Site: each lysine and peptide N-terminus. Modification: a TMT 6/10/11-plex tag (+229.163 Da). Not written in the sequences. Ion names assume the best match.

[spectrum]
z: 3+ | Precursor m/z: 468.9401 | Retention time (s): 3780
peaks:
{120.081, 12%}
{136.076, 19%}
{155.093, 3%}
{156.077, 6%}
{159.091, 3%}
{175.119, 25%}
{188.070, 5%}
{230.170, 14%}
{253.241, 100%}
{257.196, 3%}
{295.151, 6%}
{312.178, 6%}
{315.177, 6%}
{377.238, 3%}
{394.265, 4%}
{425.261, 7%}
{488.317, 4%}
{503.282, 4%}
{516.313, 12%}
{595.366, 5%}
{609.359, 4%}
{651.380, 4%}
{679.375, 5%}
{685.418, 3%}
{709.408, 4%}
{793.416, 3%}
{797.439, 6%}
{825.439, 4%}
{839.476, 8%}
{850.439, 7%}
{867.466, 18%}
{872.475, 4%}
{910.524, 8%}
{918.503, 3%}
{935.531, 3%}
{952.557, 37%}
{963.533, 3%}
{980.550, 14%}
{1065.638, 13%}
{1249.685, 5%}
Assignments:
y1 175.119
y2 312.178
y3 425.261
y5 595.366
y6 709.408
y7 872.475
b1 377.238
b5 867.466
b6 980.550
y2-NH3 295.151
b2-NH3 516.313
b3-NH3 679.375
b4-NH3 793.416
b5-NH3 850.439
a5 839.476
a6 952.557
imm F 120.081
imm Y 136.076
tag ion 230.170
Rank 1: FRYNGLIHR (confident)
Theoretical neutral mass: 1403.7989 Da | Precursor error: -0.3 ppm | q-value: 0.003 | Source protein: Large ribosomal subunit protein eL28 (RPL28, P46779) | Organism: Homo sapiens | Residues the ladder does not order: none

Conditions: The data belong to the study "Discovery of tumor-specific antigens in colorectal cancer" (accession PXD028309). Material from Homo sapiens was analysed. Sample conditions: material: colon tissue (tumor and matched normal adjacent tissue); clinical group: colorectal cancer patient; extract: MHC class I immunoprecipitation (W6/32); tmt channels: normal adjacent tissue (126) and tumor (127N). Proteolysis was carried out with trypsin. Instrument: Orbitrap Exploris 480.